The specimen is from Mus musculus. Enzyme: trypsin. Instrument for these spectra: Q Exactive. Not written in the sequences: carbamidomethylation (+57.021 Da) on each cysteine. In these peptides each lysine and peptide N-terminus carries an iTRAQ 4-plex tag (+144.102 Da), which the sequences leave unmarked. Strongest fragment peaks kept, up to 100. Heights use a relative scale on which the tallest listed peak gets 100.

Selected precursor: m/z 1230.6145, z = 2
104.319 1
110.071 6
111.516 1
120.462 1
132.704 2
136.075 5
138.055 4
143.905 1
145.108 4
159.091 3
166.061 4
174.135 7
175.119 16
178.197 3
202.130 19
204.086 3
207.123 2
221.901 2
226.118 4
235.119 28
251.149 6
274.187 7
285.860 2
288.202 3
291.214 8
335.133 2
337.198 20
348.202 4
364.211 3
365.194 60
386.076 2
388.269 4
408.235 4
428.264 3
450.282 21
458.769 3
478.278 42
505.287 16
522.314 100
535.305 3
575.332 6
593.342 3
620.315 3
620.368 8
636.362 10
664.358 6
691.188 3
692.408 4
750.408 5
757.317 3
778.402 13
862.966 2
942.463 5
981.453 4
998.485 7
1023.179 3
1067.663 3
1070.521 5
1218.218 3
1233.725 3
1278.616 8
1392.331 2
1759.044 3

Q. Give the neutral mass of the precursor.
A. In daltons, 2459.214, from (m/z − 1.00728) × 2.

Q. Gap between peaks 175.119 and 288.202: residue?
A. A gap of 113.083 fits leucine or isoleucine (L/I), residue mass 113.084.

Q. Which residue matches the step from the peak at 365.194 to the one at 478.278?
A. The separation is 113.084, consistent with leucine or isoleucine (L/I) at residue mass 113.084.

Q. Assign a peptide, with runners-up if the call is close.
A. GYIWNYGALPQTWEDPHLR
Probability: 0.99

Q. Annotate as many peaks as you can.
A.
  110.071 imm H
  136.075 imm Y
  145.108 tag ion
  159.091 imm W
  174.135 a(1)
  175.119 y(1)
  202.130 b(1)
  207.123 internal PH-CO
  226.118 internal PQ
  235.119 internal PH
  251.149 internal HL
  288.202 y(2)
  335.133 internal NYG
  337.198 a(2)
  348.202 internal PHL
  365.194 b(2)
  408.235 y(3)-NH3
  450.282 a(3)
  478.278 b(3)
  505.287 y(4)-NH3
  522.314 y(4)
  620.315 y(5)-NH3
  636.362 a(4)
  664.358 b(4)
  750.408 a(5)
  757.317 internal PQTWED
  778.402 b(5)
  981.453 b(7)-NH3
  998.485 b(7)
  1278.616 y(10)

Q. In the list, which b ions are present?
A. b1, b2, b3, b4, b5 and b7.

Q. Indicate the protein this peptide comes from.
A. Inorganic pyrophosphatase 2, mitochondrial (Ppa2, Q91VM9), residues 132 to 150.

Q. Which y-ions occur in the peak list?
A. y1, y2, y4 and y10.

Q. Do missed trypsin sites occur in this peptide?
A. No.